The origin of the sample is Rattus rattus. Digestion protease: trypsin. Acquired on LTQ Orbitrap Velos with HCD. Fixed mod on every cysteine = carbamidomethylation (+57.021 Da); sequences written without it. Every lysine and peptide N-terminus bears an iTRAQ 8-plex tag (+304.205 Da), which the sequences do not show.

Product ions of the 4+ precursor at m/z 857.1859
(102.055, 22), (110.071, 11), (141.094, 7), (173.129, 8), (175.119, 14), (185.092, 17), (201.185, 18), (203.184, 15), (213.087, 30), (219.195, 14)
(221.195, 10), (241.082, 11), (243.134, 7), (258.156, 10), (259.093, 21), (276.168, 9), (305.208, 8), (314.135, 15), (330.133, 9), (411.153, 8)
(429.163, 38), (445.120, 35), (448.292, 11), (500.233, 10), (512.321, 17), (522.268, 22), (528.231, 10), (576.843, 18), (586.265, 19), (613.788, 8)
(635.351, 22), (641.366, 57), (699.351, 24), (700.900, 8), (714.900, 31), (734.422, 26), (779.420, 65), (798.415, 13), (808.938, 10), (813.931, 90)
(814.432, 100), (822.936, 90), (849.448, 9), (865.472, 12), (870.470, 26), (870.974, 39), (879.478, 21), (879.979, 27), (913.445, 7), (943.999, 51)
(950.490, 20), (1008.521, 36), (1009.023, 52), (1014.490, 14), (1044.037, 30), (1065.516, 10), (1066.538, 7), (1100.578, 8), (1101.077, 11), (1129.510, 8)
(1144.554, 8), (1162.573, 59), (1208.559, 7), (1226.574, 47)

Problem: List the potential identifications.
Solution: GTKQEEFESIEEALPDTDVLYM(+15.99)TR (prob. 0.99)

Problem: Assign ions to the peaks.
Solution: immonium E 102.06; y(1)+ 175.12; int. PD-CO 185.09; int. PD 213.09; int. EE-H2O 241.08; int. IE 243.13; y(2)-H2O+ 258.16; int. EE 259.09; y(2)+ 276.17; whole tag 305.21; int. PDT 314.14; int. EEA 330.13; int. PDTD 429.16; b(3)++ 448.29; b(4)++ 512.32; y(4)-CH4SO+ 522.27; int. PDTDV 528.23; b(5)++ 576.84; y(4)+ 586.27; y(10)++ 613.79; y(5)-CH4SO+ 635.35; b(6)++ 641.37; y(5)+ 699.35; b(7)++ 714.90; y(6)-CH4SO+ 734.42; b(8)++ 779.42; y(6)+ 798.42; b(9)-H2O++ 813.93; b(9)-NH3++ 814.43; b(9)++ 822.94; y(7)-CH4SO+ 849.45; b(10)-H2O++ 870.47; b(10)-NH3++ 870.97; b(10)++ 879.48; b(10)++ isotope 879.98; y(7)+ 913.45; b(11)++ 944.00; y(8)-CH4SO+ 950.49; b(12)++ 1008.52; b(12)++ isotope 1009.02; y(8)+ 1014.49; b(13)++ 1044.04; y(9)-CH4SO+ 1065.52; b(14)++ 1100.58; b(14)++ isotope 1101.08; y(9)+ 1129.51; y(10)-CH4SO+ 1162.57; y(10)-H2O+ 1208.56; y(10)+ 1226.57

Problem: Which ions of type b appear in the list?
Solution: b3, b4, b5, b6, b7, b8, b9, b10, b11, b12, b13 and b14.

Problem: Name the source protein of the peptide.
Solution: Multifunctional protein CAD (Cad, A0A8I5ZMM2, Rattus norvegicus), residues 2219 to 2242.

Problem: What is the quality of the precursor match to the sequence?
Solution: Theoretical m/z = 857.1865, thus error = -0.7 ppm.